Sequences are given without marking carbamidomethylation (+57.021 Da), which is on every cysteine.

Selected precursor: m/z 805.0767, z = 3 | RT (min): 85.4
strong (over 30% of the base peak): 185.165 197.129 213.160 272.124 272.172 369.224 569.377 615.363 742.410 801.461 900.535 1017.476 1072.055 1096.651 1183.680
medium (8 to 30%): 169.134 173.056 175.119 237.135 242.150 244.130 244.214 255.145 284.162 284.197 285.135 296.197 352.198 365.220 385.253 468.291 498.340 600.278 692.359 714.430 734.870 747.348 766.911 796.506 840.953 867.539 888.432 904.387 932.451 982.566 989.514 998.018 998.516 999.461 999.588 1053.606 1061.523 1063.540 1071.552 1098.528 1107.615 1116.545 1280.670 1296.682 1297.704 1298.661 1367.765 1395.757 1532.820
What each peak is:
b2	173.06
y1	175.12
a3	244.13
y2-NH3	255.15
b3	272.12
y2	272.17
y3	385.25
y4	498.34
y5	569.38
y14²⁺	766.91
y7	796.51
y8	867.54
y9	982.57
y18²⁺	998.02
y18²⁺ iso1	998.52
y10	1053.61
y19²⁺	1071.55
y19²⁺ iso1	1072.06
y12	1296.68
y13	1395.76
y14	1532.82
Shortlist:
  DGVFSEVFHVNEADANLALLPR (prob. 99%)
PTMs: none | Formula: C108H165N29O34 | Calculated monoisotopic mass: 2412.2074 Da | Mass error: +0.4 ppm | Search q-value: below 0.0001 | Neutral mass: 2412.208 Da | Residues the ladder does not order: D1-G2, S5-F8, N11-E12, N16-L17

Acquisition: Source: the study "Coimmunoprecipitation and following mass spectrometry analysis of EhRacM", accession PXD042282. Organism(s): Entamoeba histolytica HM-1:IMSS. Recorded for this sample: strain: HM-1:IMSS; material: trophozoites; genotype: HA-EhRacM overexpression; treatment: DSP crosslinking; medium: BIS medium; extract: anti-HA co-immunoprecipitation eluate. The digesting enzyme was trypsin. Spectra were acquired on Orbitrap Fusion Lumos.